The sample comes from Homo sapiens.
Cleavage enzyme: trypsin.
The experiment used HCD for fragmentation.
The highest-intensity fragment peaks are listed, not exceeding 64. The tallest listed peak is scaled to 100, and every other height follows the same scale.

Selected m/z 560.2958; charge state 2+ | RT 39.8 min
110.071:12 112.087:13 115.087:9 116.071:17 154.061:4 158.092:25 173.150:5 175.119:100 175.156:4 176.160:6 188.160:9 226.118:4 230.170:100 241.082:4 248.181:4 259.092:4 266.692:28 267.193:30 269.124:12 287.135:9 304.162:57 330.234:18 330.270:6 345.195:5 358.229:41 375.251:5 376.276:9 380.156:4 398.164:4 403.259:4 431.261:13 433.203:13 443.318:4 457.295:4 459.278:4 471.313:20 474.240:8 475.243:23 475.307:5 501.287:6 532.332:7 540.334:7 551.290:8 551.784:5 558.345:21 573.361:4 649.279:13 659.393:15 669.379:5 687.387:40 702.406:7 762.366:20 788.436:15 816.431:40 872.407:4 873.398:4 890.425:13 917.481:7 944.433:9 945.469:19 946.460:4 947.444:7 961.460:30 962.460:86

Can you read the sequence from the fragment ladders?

Precursor (2+) at m/z 560.2958: neutral mass 1118.577 Da.

Series: y; read from: C-terminus; start: water plus a proton (19.018):
y1 175.119: +156.101 = R
y2 304.162: +129.043 = E
y3 433.203: +129.041 = E
y5 649.279: +216.076 = possibly D + T, or E + S (order not shown)
y6 762.366: +113.087 = L/I
Difference between MH+ and the last y ion: 357.22 = Q with the terminal +229.16

b ions read from the N-terminal end; the starting point is a proton (1.007):
b1 358.229: +357.222 = Q with the terminal +229.16
b2 471.313: +113.084 = L/I
b3 558.345: +87.032 = S
b4 687.387: +129.042 = E
b5 816.431: +129.044 = E
b6 945.469: +129.038 = E
MH+ - H2O - last b ion: 156.10 = R

The matching peptide is [TMT6plex]-QLSEEER; 1118.577 Da is its calculated mass. Note that the steps do not separate L from I.

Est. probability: 0.99
Marked peaks: 175.119 (y1) | 230.170 (cleaved tag) | 304.162 (y2) | 358.229 (b1) | 816.431 (b5) | 687.387 (b4) | 158.092 (y1-NH3) | 558.345 (b3) | 471.313 (b2) | 762.366 (y6) | 945.469 (b6) | 330.234 (a1) | 788.436 (a5) | 659.393 (a4) | 112.087 (R-NH3 immonium) | 433.203 (y3) | 649.279 (y5) | 287.135 (y2-NH3) | 551.290 (precursor-H2O++) | 540.334 (b3-H2O) | 917.481 (a6) | 551.784 (precursor-NH3++) | 669.379 (b4-H2O) | 443.318 (a2) | 259.092 (EE internal) | 241.082 (EE-H2O internal)